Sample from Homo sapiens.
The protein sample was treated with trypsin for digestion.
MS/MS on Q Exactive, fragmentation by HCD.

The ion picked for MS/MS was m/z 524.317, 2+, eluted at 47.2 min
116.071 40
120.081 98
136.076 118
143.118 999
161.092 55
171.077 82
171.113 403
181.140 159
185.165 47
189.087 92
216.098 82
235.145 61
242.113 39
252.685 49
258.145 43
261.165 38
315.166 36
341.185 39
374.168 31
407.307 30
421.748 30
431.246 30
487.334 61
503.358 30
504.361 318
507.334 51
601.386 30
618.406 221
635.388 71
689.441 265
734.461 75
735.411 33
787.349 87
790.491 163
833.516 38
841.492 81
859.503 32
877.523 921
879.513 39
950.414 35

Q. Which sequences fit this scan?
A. AVSTANPLLR[Label:13C(6)] (confidence 99%)

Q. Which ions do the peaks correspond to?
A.
143.118,a2
161.092,internal-ST-CO
171.077,internal-ST-H2O
171.113,b2
181.140,y1
189.087,internal-ST
258.145,b3
341.185,b4-H2O
374.168,internal-STAN
407.307,y3
487.334,y4-NH3
504.361,y4
618.406,y5
689.441,y6
790.491,y7
877.523,y8